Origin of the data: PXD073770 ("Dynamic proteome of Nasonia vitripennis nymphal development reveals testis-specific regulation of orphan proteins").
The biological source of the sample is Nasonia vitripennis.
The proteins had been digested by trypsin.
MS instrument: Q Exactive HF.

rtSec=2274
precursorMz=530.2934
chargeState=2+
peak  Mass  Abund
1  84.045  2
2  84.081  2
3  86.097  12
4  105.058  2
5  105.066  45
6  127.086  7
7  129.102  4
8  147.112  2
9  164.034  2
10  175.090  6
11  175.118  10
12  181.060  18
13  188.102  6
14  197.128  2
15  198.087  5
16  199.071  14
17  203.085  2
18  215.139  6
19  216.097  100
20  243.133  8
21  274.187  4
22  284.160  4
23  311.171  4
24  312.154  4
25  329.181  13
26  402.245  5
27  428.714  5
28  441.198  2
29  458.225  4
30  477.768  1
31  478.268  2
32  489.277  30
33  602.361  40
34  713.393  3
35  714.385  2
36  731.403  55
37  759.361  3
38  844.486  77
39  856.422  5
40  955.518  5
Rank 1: SQLELSQVR
Estimated confidence: 0.99
Other candidates: nothing close
Error: +0.2 ppm
Bond coverage: 7 of 8
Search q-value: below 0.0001
Neutral mass: 1058.572 Da
Peaks accounted for:
| m/z | ion |
|---|---|
| 175.118 | y1 |
| 274.187 | y2 |
| 402.245 | y3 |
| 489.277 | y4 |
| 602.361 | y5 |
| 731.403 | y6 |
| 844.486 | y7 |
| 216.097 | b2 |
| 329.181 | b3 |
| 458.225 | b4 |
| 713.393 | y6-H2O |
| 955.518 | y8-NH3 |
| 477.768 | y8-H2O(2+) |
| 478.268 | y8-NH3(2+) |
| 198.087 | b2-H2O |
| 199.071 | b2-NH3 |
| 311.171 | b3-H2O |
| 312.154 | b3-NH3 |
| 441.198 | b4-NH3 |
| 188.102 | a2 |
| 215.139 | internal-LE-CO |
| 243.133 | internal-LE |
| 84.045 | immonium E-H2O |
| 86.097 | immonium L/I |